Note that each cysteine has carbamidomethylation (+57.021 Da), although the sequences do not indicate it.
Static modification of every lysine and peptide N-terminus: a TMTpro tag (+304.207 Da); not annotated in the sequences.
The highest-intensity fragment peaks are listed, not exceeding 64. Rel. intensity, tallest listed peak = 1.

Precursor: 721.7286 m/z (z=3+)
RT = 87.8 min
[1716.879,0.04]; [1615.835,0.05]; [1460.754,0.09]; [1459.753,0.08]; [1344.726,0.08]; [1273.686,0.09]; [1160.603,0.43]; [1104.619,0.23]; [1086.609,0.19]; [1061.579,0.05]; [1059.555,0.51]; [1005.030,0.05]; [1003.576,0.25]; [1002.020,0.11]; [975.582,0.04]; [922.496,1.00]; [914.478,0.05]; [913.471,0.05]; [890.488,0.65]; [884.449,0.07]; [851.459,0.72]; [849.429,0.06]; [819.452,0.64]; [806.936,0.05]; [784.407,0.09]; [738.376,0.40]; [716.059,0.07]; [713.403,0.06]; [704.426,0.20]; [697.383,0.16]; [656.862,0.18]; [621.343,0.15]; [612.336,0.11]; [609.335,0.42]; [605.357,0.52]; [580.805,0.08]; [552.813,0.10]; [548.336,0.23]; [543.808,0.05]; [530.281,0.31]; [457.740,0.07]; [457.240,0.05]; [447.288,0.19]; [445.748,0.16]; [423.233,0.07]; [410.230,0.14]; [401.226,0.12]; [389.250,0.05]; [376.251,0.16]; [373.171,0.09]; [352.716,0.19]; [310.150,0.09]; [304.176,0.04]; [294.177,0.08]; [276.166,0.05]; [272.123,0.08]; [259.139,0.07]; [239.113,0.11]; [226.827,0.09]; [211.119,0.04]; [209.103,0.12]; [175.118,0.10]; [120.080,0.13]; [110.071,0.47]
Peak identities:
mz,ion
175.118,y1+ +R
276.166,y2+ +T
389.250,y3+ +I
609.335,y5+ +GY
738.376,y6+ +E
851.459,y7+ +I
922.496,y8+ +A
1059.555,y9+ +H
530.281,y9++
1160.603,y10+ +T
580.805,y10++
1273.686,y11+ +L
1344.726,y12+ +A
1459.753,y13+ +D
1615.835,y15+ +GV
1716.879,y16+ +T
376.251,b1+ +A
447.288,b2+ +A
548.336,b3+ +T
605.357,b4+ +G
704.426,b5+ +V
819.452,b6+ +D
890.488,b7+ +A
1003.576,b8+ +L
1104.619,b9+ +T
621.343,b10++ +H
656.862,b11++ +A
713.403,b12++ +I
259.139,y2-NH3+
1086.609,b9-H2O+
612.336,b10-H2O++
975.582,a8+
716.059,p-NH3+++
209.103,internal-HA
211.119,internal-TH-CO
239.113,internal-TH
272.123,internal-GVD
310.150,internal-THA
373.171,internal-TGVD
423.233,internal-ALTH
110.071,imm(H)
1460.754,y13+ M+1
Candidate sequences:
1. AATGVDALTHAIEGYITR, 0.99
Modifications: only the fixed ones
Precursor mass error: -0.8 ppm
Intensity explained: 83%
Neutral mass: 2162.164 Da
Order taken from the database: G14-Y15

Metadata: Enzyme: trypsin. Instrument for these spectra: Orbitrap Fusion Lumos.